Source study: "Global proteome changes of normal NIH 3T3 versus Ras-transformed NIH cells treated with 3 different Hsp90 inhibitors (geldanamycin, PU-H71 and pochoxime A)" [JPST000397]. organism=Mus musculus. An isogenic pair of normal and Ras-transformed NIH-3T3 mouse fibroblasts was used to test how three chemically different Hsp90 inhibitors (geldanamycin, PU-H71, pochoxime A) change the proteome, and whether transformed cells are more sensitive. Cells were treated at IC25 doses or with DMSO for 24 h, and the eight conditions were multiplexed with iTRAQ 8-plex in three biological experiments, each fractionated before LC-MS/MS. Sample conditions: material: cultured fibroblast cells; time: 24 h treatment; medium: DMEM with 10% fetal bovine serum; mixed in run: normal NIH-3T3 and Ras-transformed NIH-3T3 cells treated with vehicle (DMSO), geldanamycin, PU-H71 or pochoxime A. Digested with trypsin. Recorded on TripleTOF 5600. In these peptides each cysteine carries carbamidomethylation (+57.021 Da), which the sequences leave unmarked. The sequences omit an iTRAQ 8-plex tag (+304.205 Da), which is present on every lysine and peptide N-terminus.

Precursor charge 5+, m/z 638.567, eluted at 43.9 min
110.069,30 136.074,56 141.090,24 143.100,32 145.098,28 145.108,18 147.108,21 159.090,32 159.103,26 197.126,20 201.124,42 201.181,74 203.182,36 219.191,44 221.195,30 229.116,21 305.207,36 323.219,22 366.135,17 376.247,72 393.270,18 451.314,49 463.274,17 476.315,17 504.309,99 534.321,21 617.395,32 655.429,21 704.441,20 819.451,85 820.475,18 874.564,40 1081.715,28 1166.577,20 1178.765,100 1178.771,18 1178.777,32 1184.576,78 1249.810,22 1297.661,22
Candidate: AQLSDYSDIVTTLDLAPPTKK [very strong]
Molecular formula: C122[13C]21H238N33[15N]3O44 | Monoisotopic mass: 3187.8108 Da | Matched intensity: 46% | Bonds covered: 10 of 20 | Protein: Double-strand-break repair protein rad21 homolog (Rad21, Q61550) | Taxon: Mus musculus | Precursor neutral mass: 3187.799 Da | Residues the ladder does not order: S4-D5, Y6-D8, V10-L15, P18-K20
Fragment ions: immonium Y (136.074); int. LS (201.124); int. DI (229.116); b1 (376.247); y1 (451.314); a2 (476.315); b2 (504.309); b3 (617.395); b5 (819.451); y4 (1081.715); b8-H2O (1166.577); y5 (1178.771); b8 (1184.576); y6 (1249.810); b9 (1297.661)